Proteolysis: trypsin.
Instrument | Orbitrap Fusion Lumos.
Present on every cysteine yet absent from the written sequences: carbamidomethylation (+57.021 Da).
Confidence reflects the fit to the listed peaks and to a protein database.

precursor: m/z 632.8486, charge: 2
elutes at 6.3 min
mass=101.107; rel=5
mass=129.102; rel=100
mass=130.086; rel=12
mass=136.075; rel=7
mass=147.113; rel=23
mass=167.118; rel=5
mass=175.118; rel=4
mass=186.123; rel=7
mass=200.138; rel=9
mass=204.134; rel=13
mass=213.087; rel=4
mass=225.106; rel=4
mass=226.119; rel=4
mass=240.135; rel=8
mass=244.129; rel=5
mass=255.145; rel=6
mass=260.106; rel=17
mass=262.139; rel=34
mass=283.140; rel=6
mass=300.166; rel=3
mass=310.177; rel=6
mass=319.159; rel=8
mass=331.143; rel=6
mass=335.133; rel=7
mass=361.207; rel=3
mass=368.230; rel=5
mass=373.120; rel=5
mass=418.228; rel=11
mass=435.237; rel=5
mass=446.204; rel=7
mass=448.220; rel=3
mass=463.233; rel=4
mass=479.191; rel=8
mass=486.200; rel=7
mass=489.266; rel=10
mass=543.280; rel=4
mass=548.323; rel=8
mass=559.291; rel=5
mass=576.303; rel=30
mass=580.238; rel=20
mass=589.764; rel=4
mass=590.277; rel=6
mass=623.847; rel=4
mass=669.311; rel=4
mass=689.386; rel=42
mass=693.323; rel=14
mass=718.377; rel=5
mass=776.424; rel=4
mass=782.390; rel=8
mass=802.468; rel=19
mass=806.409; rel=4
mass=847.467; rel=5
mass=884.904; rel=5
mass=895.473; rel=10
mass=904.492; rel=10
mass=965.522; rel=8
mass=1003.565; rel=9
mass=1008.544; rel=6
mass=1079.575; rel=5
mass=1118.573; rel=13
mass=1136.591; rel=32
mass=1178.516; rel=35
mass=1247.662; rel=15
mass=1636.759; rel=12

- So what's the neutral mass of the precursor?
  The expression (m/z − 1.00728) × 2 evaluates to 1263.683 Da.

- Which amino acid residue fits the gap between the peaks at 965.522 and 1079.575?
  The peaks are 114.053 apart, matching asparagine (N) with residue mass 114.043.

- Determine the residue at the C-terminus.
  K = lysine.

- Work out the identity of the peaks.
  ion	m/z
a1	101.107
y1-18	129.102
y1-17	130.086
imm Y	136.075
y1	147.113
b2	186.123
y2-18	244.129
y2	262.139
b3-17	283.140
b3	300.166
int(GNY)	335.133
y3	361.207
y4	418.228
a4	435.237
b4-17	446.204
int(GNYI)	448.220
b4	463.233
y5	489.266
b5-17	559.291
b5	576.303
prec-18(2+)	623.847
b6	689.386
b7	776.424
y8	802.468
b8	847.467
b9	904.492
y9	965.522
b10	1003.565
y10	1079.575
b11	1118.573
y11	1136.591

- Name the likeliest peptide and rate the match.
    KGNYILSAGVDK, 0.99

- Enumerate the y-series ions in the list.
  y1, y2, y3, y4, y5, y8, y9, y10 and y11.

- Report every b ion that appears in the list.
  b2, b3, b4, b5, b6, b7, b8, b9, b10 and b11.